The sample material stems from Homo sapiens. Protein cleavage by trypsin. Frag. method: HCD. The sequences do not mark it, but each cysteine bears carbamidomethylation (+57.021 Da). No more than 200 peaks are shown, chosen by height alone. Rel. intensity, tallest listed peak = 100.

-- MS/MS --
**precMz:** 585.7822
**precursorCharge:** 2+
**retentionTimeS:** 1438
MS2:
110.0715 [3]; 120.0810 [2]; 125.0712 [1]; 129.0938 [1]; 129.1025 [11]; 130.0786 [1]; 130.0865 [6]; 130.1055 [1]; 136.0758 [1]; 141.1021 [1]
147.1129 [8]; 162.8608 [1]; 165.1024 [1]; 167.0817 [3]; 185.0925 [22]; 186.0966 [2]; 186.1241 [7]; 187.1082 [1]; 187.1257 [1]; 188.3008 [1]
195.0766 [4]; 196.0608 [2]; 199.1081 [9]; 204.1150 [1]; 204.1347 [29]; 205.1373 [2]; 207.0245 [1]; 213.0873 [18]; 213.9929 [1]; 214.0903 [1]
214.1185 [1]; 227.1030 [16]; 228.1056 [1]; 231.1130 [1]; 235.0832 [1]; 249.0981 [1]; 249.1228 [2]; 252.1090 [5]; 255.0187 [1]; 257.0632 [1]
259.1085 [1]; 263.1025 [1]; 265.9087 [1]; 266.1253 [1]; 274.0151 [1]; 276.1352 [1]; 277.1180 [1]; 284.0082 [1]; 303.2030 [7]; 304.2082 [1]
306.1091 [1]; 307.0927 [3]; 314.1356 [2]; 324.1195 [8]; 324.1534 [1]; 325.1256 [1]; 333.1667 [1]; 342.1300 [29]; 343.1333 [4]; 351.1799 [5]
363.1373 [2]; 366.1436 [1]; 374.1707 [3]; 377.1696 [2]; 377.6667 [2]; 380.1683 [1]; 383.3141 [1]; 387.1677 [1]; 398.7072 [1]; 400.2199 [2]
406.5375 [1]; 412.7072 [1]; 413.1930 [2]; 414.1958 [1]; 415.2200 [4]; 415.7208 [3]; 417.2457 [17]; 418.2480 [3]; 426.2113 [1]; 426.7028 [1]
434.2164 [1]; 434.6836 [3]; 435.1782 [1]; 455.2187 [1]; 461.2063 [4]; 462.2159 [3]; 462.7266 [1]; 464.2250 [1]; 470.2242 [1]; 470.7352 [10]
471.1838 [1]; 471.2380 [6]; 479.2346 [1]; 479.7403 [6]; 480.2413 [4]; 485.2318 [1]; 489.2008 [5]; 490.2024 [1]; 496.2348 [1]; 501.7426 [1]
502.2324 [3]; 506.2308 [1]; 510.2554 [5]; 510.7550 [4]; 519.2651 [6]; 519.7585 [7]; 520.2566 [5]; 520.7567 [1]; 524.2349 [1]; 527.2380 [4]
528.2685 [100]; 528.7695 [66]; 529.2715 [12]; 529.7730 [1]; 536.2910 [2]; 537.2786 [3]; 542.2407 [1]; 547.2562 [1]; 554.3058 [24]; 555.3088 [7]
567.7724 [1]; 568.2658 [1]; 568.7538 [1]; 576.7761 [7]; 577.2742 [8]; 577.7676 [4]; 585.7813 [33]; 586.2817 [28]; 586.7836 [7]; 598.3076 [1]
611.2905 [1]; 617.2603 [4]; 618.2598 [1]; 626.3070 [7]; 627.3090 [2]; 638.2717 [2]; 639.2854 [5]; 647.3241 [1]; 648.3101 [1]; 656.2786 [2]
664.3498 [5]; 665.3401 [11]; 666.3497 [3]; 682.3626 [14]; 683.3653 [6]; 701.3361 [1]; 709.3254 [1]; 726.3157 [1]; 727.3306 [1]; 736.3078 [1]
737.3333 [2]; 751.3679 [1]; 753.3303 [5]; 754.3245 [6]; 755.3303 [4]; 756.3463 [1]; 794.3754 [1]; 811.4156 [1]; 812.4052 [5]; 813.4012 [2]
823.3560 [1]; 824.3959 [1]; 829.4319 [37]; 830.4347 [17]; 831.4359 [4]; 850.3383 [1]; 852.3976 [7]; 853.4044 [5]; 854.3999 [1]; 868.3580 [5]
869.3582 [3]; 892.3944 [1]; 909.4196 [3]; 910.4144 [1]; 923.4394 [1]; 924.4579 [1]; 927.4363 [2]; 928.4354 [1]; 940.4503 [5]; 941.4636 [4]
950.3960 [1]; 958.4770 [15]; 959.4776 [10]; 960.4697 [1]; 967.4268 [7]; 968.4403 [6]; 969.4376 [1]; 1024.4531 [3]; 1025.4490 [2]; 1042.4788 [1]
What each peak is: 147.1129 y1 +K | 204.1347 y2 +G | 303.2030 y3 +V | 417.2457 y4 +N | 554.3058 y5 +H | 682.3626 y6 +Q | 829.4319 y7 +F | 415.2200 y7^2 | 958.4770 y8 +E | 479.7403 y8^2 | 528.2685 y9^2 +P | 213.0873 b2 +DP | 342.1300 b3 +E | 489.2008 b4 +F | 617.2603 b5 +Q | 868.3580 b7 +HN | 434.6836 b7^2 | 967.4268 b8 +V | 1024.4531 b9 +G | 129.1025 y1-H2O | 130.0865 y1-NH3 | 186.1241 y2-H2O | 187.1082 y2-NH3 | 400.2199 y4-NH3 | 537.2786 y5-NH3 | 665.3401 y6-NH3 | 812.4052 y7-NH3 | 470.7352 y8-H2O^2 | 519.2651 y9-H2O^2 | 519.7585 y9-NH3^2 | 195.0766 b2-H2O | 324.1195 b3-H2O | 471.1838 b4-H2O | 736.3078 b6-H2O | 950.3960 b8-NH3 | 185.0925 a2 | 314.1356 a3 | 461.2063 a4 | 576.7761 p-H2O^2 | 585.7813 p^2 | 199.1081 internal PE-CO | 214.1185 internal NV | 227.1030 internal PE | 249.1228 internal EF-CO | 252.1090 internal HN | 259.1085 internal EF-H2O | 266.1253 internal QH | 276.1352 internal FQ | 277.1180 internal EF | 351.1799 internal HNV | 374.1707 internal PEF | 380.1683 internal QHN | 413.1930 internal FQH | 479.2346 internal QHNV | 502.2324 internal PEFQ | 527.2380 internal FQHN | 542.2407 internal EFQH | 639.2854 internal PEFQH | 753.3303 internal PEFQHN | 110.0715 immonium H | 120.0810 immonium F | 130.1055 y1-H2O 13C | 186.0966 a2 13C | 187.1257 y2-H2O 13C | 205.1373 y2 13C | 214.0903 b2 13C | 228.1056 internal PE 13C | 304.2082 y3 13C | 325.1256 b3-H2O 13C | 343.1333 b3 13C | 414.1958 internal FQH 13C | 415.7208 y7^2 13C | 418.2480 y4 13C | 471.2380 y8-H2O^2 13C | 480.2413 y8^2 13C | 490.2024 b4 13C | 520.2566 y9-NH3^2 13C | 520.7567 y9-NH3^2 13C2 | 528.7695 y9^2 13C | 529.2715 y9^2 13C2 | 529.7730 y9^2 13C3 | 555.3088 y5 13C | 577.2742 p-H2O^2 13C | 586.2817 p^2 13C | 586.7836 p^2 13C2 | 618.2598 b5 13C | 666.3497 y6-NH3 13C | 683.3653 y6 13C | 813.4012 y7-NH3 13C | 830.4347 y7 13C | 831.4359 y7 13C2 | 869.3582 b7 13C | 959.4776 y8 13C | 1025.4490 b9 13C
Leading candidate: DPEFQHNVGK (near certain, 99%)
Mods: none | Molecular formula: C51H75N15O17 | Theoretical neutral mass: 1169.5465 Da | Precursor error: +2.8 ppm | Bonds covered: 9 of 9 | Protein: Nuclear protein MDM1 (MDM1, Q8TC05) | Residues: 651-660 | Protein's organism: Homo sapiens | Neutral mass: 1169.550 Da